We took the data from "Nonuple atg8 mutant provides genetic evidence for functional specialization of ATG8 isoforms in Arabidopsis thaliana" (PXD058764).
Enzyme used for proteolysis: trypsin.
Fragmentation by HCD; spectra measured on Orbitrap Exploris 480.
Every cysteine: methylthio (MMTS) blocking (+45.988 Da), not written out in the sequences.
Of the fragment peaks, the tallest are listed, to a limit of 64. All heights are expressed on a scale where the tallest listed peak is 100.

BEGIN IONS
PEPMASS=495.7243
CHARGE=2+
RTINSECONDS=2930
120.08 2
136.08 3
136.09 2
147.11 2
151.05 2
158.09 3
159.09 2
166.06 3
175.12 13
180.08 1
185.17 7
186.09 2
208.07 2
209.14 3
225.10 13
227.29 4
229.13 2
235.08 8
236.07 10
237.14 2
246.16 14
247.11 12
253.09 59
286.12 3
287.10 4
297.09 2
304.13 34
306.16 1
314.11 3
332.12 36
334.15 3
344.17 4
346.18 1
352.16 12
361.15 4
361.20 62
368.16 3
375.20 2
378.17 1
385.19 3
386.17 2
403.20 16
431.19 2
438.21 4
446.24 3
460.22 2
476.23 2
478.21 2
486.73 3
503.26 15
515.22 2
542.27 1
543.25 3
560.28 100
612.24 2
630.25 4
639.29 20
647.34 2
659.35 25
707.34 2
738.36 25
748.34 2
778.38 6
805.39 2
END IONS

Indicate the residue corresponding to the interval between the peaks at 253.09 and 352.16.
Subtraction gives 99.07, which matches the residue mass of valine (V) (99.07).

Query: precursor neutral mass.
989.434 Da, the result of (m/z minus 1.00728) times 2.

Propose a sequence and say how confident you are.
{"DHVYDWR": "secure, 99%"}

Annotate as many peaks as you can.
136.08,Imm-Y
158.09,y1-NH3
159.09,Imm-W
175.12,y1
209.14,int(HV-CO)
225.10,a2
235.08,b2-H2O
237.14,int(HV)
253.09,b2
334.15,b3-H2O
344.17,y2-NH3
352.16,b3
361.20,y2
378.17,int(VYD)
438.21,y6 2+
476.23,y3
486.73,p-H2O 2+
515.22,b4
612.24,b5-H2O
630.25,b5
639.29,y4
738.36,y5

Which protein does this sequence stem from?
Purple acid phosphatase 8 (PAP8, Q8VYZ2), residues 178 to 184 (other genes whose proteins hold it: 4).

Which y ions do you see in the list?
y1, y2, y3, y4, y5 and y6.

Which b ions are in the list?
b2, b3, b4 and b5.

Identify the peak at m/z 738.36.
That's y5 at m/z 738.36, in other words the last 5 residues (VYDWR), charge 1+.